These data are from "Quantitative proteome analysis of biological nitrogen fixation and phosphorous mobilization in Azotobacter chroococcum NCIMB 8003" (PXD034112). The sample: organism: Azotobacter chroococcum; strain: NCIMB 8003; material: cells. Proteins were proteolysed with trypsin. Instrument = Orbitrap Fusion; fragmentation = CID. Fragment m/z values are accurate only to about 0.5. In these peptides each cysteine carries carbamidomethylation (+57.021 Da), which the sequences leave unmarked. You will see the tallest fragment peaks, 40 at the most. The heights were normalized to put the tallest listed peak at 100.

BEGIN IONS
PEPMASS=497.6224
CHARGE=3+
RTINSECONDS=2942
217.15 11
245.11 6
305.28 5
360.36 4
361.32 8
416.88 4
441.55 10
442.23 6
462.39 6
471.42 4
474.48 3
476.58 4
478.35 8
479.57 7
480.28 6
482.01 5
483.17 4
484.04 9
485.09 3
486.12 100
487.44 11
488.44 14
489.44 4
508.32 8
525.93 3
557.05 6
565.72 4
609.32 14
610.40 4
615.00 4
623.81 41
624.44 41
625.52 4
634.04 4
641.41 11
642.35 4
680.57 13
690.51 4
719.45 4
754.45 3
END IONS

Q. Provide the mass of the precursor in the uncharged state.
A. By the relation M = (m/z − 1.00728) × 3, M is 1489.845 Da.

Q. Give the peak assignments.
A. [(361.32, "y3 +VSR"), (508.32, "y4 +F"), (609.32, "y5 +T"), (525.93, "y9++"), (641.41, "b6"), (754.45, "b7 +L"), (441.55, "b4 or b8++"), (610.40, "y5 isotope"), (642.35, "b6 isotope")]

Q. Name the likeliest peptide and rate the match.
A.
1. KAQIAELQTFVSR, probability 99%

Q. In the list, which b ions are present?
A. b6 and b7.

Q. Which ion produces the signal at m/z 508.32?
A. The ion y4 accounts for m/z 508.32: the last 4 residues (FVSR), charge 1+.